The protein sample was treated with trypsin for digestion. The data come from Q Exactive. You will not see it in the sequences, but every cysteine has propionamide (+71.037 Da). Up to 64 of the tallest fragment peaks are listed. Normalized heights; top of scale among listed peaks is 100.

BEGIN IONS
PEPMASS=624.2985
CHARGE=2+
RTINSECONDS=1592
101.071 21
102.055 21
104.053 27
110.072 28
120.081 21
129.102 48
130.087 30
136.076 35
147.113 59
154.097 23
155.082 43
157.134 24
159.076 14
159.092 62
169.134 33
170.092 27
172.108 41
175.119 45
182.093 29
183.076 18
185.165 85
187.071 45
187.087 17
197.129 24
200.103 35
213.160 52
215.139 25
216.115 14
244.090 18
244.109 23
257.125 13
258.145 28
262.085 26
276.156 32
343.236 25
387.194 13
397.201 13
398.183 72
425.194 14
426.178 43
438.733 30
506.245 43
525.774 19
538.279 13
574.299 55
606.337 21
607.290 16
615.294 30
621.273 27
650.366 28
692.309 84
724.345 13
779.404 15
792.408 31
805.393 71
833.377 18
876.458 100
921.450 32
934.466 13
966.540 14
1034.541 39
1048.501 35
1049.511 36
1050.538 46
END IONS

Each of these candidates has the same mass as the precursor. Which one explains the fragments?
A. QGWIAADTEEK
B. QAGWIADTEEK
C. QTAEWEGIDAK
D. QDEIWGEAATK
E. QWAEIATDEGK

B. Matched fragment ions of the b and y series: 5 for A, 9 for B, 1 for C, 2 for D and 1 for E.

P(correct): 99%
Marked peaks: {"y6": 692.309, "y7": 805.393, "imm(W)": 159.092, "y1": 147.113, "y1-H2O": 129.102, "b4-NH3": 426.178, "y4": 506.245, "a2": 172.108, "y9 iso1": 1049.511, "y9": 1048.501, "b2": 200.103, "y2": 276.156, "y1-NH3": 130.087, "precursor-H2O 2+": 615.294, "b2-H2O": 182.093, "y2-H2O": 258.145, "y5": 621.273, "imm(E)": 102.055, "a1": 101.071, "b2-NH3": 183.076, "b4-H2O": 425.194, "b7-H2O": 724.345, "b3": 257.125, "b5-H2O": 538.279}